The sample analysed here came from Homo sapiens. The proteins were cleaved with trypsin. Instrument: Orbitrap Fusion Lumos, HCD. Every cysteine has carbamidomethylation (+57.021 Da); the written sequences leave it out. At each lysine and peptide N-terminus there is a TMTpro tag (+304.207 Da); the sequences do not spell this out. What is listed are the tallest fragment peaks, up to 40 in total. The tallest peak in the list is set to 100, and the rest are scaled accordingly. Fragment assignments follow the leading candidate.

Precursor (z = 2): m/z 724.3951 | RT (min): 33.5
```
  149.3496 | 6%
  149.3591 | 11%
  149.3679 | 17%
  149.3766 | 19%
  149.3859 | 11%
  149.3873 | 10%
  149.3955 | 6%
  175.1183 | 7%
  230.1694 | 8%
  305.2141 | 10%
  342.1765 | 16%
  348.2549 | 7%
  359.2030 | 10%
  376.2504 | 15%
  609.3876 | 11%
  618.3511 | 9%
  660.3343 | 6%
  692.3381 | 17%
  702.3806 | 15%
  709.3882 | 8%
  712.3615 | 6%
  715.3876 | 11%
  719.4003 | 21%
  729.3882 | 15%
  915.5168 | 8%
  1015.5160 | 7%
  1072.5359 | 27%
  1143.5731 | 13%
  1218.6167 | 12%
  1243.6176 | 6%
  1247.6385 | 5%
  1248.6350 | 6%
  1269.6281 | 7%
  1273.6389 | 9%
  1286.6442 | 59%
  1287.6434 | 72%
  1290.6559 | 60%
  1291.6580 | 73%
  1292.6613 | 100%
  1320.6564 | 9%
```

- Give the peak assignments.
  175.1183: y1 +R
359.2030: y3 +PS
729.3882: y7
1015.5160: y11
1072.5359: y12 +G
376.2504: b1 +A
618.3511: b5
719.4003: b6 +T
915.5168: b8 +PV
342.1765: y3-17
712.3615: y7-17
348.2549: a1
715.3876: prec-18^2
305.2141: whole tag

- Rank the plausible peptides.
  - AGGGATPVSSPSR (99%)

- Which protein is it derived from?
  Microtubule cross-linking factor 1 (MTCL1, Q9Y4B5), residues 1670 to 1682.

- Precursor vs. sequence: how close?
  Theoretical m/z 724.3948; mass error +0.3 ppm.